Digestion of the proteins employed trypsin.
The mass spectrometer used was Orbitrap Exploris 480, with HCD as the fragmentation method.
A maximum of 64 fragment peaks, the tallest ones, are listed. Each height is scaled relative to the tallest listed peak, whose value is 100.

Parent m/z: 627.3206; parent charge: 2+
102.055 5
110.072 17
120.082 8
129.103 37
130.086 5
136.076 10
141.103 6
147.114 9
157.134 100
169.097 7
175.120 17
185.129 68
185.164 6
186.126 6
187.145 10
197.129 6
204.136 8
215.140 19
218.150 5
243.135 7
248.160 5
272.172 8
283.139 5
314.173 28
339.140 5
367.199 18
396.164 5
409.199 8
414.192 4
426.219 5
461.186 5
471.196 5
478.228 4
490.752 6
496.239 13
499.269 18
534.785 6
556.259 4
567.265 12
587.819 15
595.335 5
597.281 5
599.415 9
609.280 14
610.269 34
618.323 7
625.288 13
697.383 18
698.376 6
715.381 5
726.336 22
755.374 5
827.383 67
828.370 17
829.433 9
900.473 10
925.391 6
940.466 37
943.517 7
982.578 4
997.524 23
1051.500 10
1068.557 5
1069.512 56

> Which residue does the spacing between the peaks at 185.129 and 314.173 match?
With a residue mass of 129.043, glutamate (E) matches the gap of 129.044.

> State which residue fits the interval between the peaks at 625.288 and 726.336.
Gap 101.048: threonine (T), residue mass 101.048.

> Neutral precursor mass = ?
In daltons, 1252.627, from (m/z − 1.00728) × 2.

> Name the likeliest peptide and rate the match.
AIEITTEEYGK
Chance of being right: 0.99
Runners-up: n/a

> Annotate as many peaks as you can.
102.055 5 Imm-E
110.072 17 ?
120.082 8 ?
129.103 37 y1-H2O
130.086 5 y1-NH3
136.076 10 Imm-Y
141.103 6 ?
147.114 9 y1
157.134 100 a2
169.097 7 ?
175.120 17 ?
185.129 68 b2
185.164 6 ?
186.126 6 y2-H2O
187.145 10 int. IT-CO
197.129 6 int. IT-H2O
204.136 8 y2
215.140 19 int. IT
218.150 5 ?
243.135 7 int. IE
248.160 5 ?
272.172 8 ?
283.139 5 ?
314.173 28 b3
339.140 5 ?
367.199 18 y3
396.164 5 ?
409.199 8 ?
414.192 4 y7(2+)
426.219 5 ?
461.186 5 ?
471.196 5 ?
478.228 4 y4-H2O
490.752 6 ?
496.239 13 y4
499.269 18 ?
534.785 6 ?
556.259 4 ?
567.265 12 ?
587.819 15 ?
595.335 5 ?
597.281 5 ?
599.415 9 ?
609.280 14 ?
610.269 34 ?
618.323 7 ?
625.288 13 y5
697.383 18 ?
698.376 6 ?
715.381 5 ?
726.336 22 y6
755.374 5 ?
827.383 67 y7
828.370 17 ?
829.433 9 ?
900.473 10 ?
925.391 6 ?
940.466 37 y8
943.517 7 ?
982.578 4 ?
997.524 23 ?
1051.500 10 y9-H2O
1068.557 5 ?
1069.512 56 y9

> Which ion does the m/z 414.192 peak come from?
m/z 414.192 is identified as y7(2+), representing the last 7 residues (TTEEYGK), charge 2+.

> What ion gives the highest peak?
That's a2 at m/z 157.134, in other words the first 2 residues (AI), charge 1+, minus CO.

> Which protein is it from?
Uncharacterized protein (MMP0518, Q6LZV5, Methanococcus maripaludis), residues 79 to 89.